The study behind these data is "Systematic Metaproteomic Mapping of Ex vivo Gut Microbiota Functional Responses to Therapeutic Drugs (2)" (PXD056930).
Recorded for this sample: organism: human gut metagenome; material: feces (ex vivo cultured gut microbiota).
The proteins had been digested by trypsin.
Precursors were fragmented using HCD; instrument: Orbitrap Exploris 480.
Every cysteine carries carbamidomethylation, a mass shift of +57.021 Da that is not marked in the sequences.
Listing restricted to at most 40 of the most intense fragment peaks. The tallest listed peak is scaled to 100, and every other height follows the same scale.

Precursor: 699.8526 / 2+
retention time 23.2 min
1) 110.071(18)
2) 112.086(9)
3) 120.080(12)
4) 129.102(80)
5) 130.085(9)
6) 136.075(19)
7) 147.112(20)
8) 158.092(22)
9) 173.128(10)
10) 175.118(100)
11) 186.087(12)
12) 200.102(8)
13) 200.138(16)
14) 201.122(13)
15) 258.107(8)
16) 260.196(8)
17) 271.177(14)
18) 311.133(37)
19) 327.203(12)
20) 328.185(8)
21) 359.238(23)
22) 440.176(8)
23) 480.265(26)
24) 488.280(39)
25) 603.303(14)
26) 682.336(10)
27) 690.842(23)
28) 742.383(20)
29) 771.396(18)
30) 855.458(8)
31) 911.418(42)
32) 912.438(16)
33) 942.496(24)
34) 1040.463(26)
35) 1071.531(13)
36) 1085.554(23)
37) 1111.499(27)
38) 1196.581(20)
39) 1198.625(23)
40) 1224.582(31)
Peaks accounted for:
y1: 175.118
y3: 359.238
y4: 488.280
y5: 603.303
y8++: 480.265
b3: 311.133
b4: 440.176
b8: 911.418
b9: 1040.463
b10: 1111.499
b11: 1224.582
y1-NH3: 158.092
y2-NH3: 271.177
y6-NH3: 742.383
y7-NH3: 855.458
y8-NH3: 942.496
y9-NH3: 1071.531
a11: 1196.581
prec-H2O++: 690.842
int SI-CO: 173.128
int AQ: 200.102
int SI: 201.122
int QE: 258.107
imm R-NH3: 112.086
ID: (-17.03)-QAQESIRDEALR
Estimated confidence: confident, 99%
Lower-ranked matches: none in contention
Modifications: cyclisation to pyroglutamate on the N-terminus
Molecular formula: C57H95N19O22
Calculated monoisotopic mass: 1397.6899 Da
Matched intensity: 65%
Cleavages seen: 7 of 11
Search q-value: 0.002
Measured neutral mass: 1397.691 Da